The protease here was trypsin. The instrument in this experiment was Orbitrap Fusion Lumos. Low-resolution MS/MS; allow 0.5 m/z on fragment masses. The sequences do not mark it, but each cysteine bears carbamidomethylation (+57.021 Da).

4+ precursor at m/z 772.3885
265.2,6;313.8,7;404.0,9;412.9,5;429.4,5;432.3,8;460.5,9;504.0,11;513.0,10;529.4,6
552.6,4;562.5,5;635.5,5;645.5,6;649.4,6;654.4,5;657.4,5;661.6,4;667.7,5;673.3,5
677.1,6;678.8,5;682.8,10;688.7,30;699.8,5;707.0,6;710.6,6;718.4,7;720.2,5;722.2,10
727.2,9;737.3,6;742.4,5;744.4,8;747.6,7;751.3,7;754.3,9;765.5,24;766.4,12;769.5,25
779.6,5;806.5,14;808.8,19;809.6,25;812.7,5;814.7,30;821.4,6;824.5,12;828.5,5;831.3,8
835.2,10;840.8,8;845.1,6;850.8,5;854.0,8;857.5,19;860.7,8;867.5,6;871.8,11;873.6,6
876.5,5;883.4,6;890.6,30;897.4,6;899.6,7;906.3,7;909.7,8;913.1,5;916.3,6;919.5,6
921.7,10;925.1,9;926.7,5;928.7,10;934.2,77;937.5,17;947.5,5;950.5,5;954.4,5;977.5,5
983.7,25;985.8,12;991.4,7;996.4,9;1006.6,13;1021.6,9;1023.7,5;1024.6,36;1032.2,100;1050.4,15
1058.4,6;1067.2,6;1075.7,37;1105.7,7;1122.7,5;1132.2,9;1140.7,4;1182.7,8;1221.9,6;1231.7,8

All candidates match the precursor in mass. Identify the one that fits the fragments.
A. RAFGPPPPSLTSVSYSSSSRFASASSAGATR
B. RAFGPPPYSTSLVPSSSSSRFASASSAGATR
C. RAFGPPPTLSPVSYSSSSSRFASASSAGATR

C

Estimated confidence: confident, 99%
Ion assignments: y7 (649.4) | y15++ (722.2) | y16++ +S (765.5) | y17++ +S (808.8) | y18++ +Y (890.6) | y19++ +S (934.2) | y20++ +V (983.7) | y21++ +P (1032.2) | y21+++ (688.7) | y22++ +S (1075.7) | y24++ +TL (1182.7) | b4 (432.3) | b5 +P (529.4) | b8 +PPT (824.5) | b9 +L (937.5) | b10 +S (1024.6) | b10++ (513.0) | b15++ (779.6) | b22++ (1140.7) | b26+++ (871.8) | y19-H2O++ (925.1) | b8-H2O (806.5) | b9-H2O (919.5) | b10-H2O (1006.6) | b17-H2O++ (857.5)